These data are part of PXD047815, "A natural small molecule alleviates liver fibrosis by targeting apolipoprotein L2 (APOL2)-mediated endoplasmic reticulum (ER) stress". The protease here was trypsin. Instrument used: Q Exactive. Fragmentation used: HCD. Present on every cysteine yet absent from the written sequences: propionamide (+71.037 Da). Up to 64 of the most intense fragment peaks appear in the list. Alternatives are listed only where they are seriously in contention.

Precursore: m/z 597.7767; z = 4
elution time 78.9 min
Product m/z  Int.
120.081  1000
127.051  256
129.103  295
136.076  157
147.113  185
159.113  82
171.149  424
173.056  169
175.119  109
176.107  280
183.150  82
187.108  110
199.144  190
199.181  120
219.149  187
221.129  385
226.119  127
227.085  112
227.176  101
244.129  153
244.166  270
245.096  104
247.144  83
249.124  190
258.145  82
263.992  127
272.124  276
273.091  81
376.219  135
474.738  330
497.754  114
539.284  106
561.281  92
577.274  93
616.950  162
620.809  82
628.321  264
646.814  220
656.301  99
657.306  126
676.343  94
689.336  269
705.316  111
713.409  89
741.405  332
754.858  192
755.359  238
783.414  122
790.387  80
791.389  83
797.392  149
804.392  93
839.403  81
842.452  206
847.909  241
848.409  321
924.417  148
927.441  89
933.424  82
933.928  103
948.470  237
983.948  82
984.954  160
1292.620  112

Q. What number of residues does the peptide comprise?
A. Residue count: 20.

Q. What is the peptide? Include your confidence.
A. GDVFTCSVMHEALHNHYTQK
Conf.: high, 99%

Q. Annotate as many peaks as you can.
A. 147.11 is y1 +K, 376.22 is y3 +TQ, 539.28 is y4 +Y, 676.34 is y5 +H, 226.12 is y5^3, 790.39 is y6 +N, 927.44 is y7 +H, 620.81 is y10^2 +EAL, 689.34 is y11^2 +H, 754.86 is y12^2 +M, 804.39 is y13^2 +V, 847.91 is y14^2 +S, 657.31 is y16^3 +TC, 173.06 is b2 +GD, 272.12 is b3 +V, 705.32 is b18^3, 129.10 is y1-H2O, 258.15 is y2-NH3, 839.40 is y14-NH3^2, 244.13 is a3, 120.08 is imm(F), 136.08 is imm(Y), 755.36 is y12^2 iso1, 848.41 is y14^2 iso1